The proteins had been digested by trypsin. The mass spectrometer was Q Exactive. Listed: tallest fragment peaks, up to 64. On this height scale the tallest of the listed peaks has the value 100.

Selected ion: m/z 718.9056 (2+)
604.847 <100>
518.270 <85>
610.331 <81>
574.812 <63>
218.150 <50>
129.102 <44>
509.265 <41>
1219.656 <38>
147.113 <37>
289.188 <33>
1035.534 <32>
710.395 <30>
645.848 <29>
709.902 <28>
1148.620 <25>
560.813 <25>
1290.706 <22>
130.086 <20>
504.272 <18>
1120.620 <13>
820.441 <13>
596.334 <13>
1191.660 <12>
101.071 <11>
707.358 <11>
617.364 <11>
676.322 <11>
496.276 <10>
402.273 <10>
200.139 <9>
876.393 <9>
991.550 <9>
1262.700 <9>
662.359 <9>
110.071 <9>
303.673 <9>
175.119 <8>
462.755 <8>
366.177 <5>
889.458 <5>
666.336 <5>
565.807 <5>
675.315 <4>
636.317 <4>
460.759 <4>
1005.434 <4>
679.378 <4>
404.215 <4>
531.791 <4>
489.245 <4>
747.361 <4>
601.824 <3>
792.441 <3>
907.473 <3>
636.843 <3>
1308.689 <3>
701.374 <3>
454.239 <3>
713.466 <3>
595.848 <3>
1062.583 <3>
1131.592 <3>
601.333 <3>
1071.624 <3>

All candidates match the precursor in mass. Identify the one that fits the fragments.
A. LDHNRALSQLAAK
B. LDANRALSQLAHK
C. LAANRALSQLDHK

Option A. A count of matched b and y ions gives 22 for A, 5 for B and 4 for C.

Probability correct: 0.99
Peak identities: 147.113 -> y1, 218.150 -> y2, 289.188 -> y3, 402.273 -> y4, 617.364 -> y6, 1071.624 -> y10, 604.847 -> y11++, 662.359 -> y12++, 366.177 -> b3, 636.317 -> b5, 707.358 -> b6, 820.441 -> b7, 907.473 -> b8, 454.239 -> b8++, 1035.534 -> b9, 518.270 -> b9++, 1148.620 -> b10, 574.812 -> b10++, 1219.656 -> b11, 610.331 -> b11++, 1290.706 -> b12, 645.848 -> b12++, 129.102 -> y1-H2O, 130.086 -> y1-NH3, 200.139 -> y2-H2O, 1191.660 -> y11-NH3, 595.848 -> y11-H2O++, 596.334 -> y11-NH3++, 889.458 -> b8-H2O, 509.265 -> b9-H2O++, 1131.592 -> b10-NH3, 565.807 -> b10-H2O++, 601.824 -> b11-NH3++, 636.843 -> b12-H2O++, 1120.620 -> a10, 1262.700 -> a12, 709.902 -> p-H2O++, 710.395 -> p-NH3++, 101.071 -> Imm-Q, 110.071 -> Imm-H